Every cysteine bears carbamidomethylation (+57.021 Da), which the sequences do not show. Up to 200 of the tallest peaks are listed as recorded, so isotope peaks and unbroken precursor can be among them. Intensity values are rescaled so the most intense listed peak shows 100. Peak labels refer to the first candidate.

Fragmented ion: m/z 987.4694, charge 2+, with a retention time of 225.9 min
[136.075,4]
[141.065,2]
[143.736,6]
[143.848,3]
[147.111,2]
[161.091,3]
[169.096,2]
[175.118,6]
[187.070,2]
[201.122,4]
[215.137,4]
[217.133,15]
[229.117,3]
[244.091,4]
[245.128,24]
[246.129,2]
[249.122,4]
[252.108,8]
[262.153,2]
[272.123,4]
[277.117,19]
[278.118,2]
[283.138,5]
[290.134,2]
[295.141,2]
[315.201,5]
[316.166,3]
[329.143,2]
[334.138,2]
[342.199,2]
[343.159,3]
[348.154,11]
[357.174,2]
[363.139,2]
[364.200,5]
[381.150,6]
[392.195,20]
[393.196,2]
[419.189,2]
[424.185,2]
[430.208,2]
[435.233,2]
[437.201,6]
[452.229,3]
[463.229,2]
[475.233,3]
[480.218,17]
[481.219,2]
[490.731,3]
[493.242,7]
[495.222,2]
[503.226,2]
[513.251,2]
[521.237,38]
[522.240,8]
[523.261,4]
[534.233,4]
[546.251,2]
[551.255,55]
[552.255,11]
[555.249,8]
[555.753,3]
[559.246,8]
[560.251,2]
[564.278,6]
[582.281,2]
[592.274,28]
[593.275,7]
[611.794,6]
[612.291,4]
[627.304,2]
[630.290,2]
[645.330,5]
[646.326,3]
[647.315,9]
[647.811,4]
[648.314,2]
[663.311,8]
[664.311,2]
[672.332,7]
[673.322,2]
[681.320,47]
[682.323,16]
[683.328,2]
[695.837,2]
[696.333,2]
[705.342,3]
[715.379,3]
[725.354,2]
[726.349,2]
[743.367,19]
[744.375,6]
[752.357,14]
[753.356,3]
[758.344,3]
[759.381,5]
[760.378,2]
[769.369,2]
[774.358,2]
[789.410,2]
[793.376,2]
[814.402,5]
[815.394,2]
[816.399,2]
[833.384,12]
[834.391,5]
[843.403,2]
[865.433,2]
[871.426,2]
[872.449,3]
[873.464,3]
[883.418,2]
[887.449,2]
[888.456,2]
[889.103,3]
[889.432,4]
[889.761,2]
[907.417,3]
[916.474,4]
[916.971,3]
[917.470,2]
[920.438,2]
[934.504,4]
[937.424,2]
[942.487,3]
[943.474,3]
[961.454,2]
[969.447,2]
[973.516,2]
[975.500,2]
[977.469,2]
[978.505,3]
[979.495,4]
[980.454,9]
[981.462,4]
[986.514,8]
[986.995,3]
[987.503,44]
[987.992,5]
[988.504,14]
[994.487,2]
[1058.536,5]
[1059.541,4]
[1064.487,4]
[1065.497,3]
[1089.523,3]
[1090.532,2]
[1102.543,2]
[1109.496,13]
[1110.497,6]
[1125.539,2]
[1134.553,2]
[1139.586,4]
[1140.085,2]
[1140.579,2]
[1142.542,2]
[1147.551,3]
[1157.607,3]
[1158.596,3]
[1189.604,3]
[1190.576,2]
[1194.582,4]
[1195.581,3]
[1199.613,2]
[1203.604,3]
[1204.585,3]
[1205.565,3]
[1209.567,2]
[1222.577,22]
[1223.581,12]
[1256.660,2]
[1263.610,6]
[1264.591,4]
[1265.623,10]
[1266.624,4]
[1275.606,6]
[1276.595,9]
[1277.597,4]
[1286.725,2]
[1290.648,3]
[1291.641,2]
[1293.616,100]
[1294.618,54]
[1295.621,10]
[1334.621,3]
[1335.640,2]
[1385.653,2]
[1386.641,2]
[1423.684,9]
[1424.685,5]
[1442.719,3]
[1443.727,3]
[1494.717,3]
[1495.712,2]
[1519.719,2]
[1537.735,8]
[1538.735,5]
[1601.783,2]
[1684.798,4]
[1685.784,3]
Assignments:
161.091,y2
290.134,y3
437.201,y4
681.320,y6
752.357,y7
865.433,y8
994.487,y9
1423.684,y13
1494.717,y14
252.108,b2
381.150,b3
480.218,b4
551.255,b5
833.384,b8
980.454,b9
490.731,b9(2+)
1109.496,b10
555.249,b10(2+)
1222.577,b11
611.794,b11(2+)
1293.616,b12
647.315,b12(2+)
695.837,b13(2+)
1537.735,b14
769.369,b14(2+)
1684.798,b15
272.123,y3-H2O
419.189,y4-H2O
663.311,y6-H2O
363.139,b3-H2O
534.233,b5-NH3
630.290,b6-H2O
546.251,b10-H2O(2+)
1275.606,b12-H2O
1276.595,b12-NH3
1519.719,b14-H2O
523.261,a5
1194.582,a11
1265.623,a12
169.096,internal AP
201.122,internal EV-CO
217.133,internal PF-CO
229.117,internal EV
244.091,internal NE
245.128,internal PF
249.122,internal FE-CO
277.117,internal FE
283.138,internal PGQ
295.141,internal FF
316.166,internal APF
343.159,internal NEV
348.154,internal FEA
392.195,internal PFF
424.185,internal FFE
430.208,internal PGQF
463.229,internal APFF
495.222,internal FFEA
521.237,internal PFFE
559.246,internal PGQFE
592.274,internal PFFEA
672.332,internal PGQFEI
246.129,internal PF M+1
278.118,internal FE M+1
393.196,internal PFF M+1
481.219,b4 M+1
522.240,internal PFFE M+1
552.255,b5 M+1
555.753,b10(2+) M+1
560.251,internal PGQFE M+1
593.275,internal PFFEA M+1
612.291,b11(2+) M+1
647.811,b12(2+) M+1
648.314,b12(2+) M+2
664.311,y6-H2O M+1
682.323,y6 M+1
683.328,y6 M+2
696.333,b13(2+) M+1
753.356,y7 M+1
834.391,b8 M+1
981.462,b9 M+1
1110.497,b10 M+1
1195.581,a11 M+1
1223.581,b11 M+1
1266.624,a12 M+1
1277.597,b12-NH3 M+1
1294.618,b12 M+1
1295.621,b12 M+2
1424.685,y13 M+1
1495.712,y14 M+1
1538.735,b14 M+1
Best candidate: HNEVAPGQFEIAPFFEAA [0.99]
PTMs: none
Theoretical neutral mass: 1972.9319 Da
Error: -3.9 ppm
Bond coverage: 13 of 17
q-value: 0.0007
Observed mass: 1972.924 Da
Specificity: one end was not made by the enzyme

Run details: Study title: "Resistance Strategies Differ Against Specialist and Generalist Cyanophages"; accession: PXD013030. The sample: organism: Synechococcus; treatment: cyanophage infection. The digesting enzyme was trypsin. Note that the data were acquired on Q Exactive with HCD fragmentation.